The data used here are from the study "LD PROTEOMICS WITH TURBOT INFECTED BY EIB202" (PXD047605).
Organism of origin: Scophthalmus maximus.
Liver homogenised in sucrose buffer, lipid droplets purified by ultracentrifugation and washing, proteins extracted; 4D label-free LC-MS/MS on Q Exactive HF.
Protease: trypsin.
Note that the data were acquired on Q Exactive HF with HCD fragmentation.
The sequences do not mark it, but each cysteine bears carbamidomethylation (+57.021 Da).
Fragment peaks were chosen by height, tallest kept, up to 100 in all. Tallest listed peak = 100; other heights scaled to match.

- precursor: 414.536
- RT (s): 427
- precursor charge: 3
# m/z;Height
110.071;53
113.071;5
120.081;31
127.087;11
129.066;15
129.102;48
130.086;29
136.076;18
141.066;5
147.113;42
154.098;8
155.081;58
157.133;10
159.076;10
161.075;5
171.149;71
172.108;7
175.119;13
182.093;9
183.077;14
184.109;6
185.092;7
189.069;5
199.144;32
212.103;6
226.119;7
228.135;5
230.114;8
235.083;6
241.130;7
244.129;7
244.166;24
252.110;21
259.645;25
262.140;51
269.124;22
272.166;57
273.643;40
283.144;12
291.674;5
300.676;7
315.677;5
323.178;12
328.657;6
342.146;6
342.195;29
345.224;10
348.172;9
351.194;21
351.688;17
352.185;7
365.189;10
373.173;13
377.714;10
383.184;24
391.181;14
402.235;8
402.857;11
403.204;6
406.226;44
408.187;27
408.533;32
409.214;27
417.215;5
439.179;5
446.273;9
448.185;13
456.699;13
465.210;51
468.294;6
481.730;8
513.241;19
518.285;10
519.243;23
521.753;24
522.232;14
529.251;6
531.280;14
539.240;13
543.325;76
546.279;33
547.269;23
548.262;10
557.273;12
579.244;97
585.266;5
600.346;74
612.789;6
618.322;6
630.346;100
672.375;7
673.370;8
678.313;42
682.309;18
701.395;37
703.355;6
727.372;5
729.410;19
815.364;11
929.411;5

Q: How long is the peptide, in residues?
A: Length: 11 residues.

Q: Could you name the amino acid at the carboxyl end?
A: That is lysine (K).

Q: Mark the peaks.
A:
y(1): 147.113
y(2): 262.140
y(3): 391.181
y(4): 522.232
y(5): 579.244
y(6): 678.313
y(7): 815.364
y(7)++: 408.187
y(8): 929.411
y(8)++: 465.210
y(9)++: 521.753
y(9)+++: 348.172
y(10)++: 557.273
y(1)-H2O: 129.102
y(1)-NH3: 130.086
y(2)-H2O: 244.129
y(3)-H2O: 373.173
y(8)-NH3++: 456.699
y(9)-NH3++: 513.241
y(10)-H2O++: 548.262
b(2)-H2O: 182.093
b(2)-NH3: 183.077
b(4)-H2O: 409.214
b(5)-H2O: 546.279
b(5)-NH3: 547.269
b(5)-H2O++: 273.643
b(6)-H2O++: 323.178
b(7)-NH3: 703.355
b(7)-H2O++: 351.688
b(7)-NH3++: 352.185
b(8)-H2O++: 417.215
b(9)-H2O++: 481.730
b(10)-H2O++: 539.240
a(2): 172.108
precursor-H2O+++: 408.533
immonium H: 110.071

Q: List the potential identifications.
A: {"QALNHVGMEDK": "firm"}
Probably mixed in: GATGPTGLR (2+), giving b(2) 129.066, y(1) 175.119, b(3) 230.114, y(3) 345.224, y(4) 446.273, y(5) 543.325, y(6) 600.346, y(7) 701.395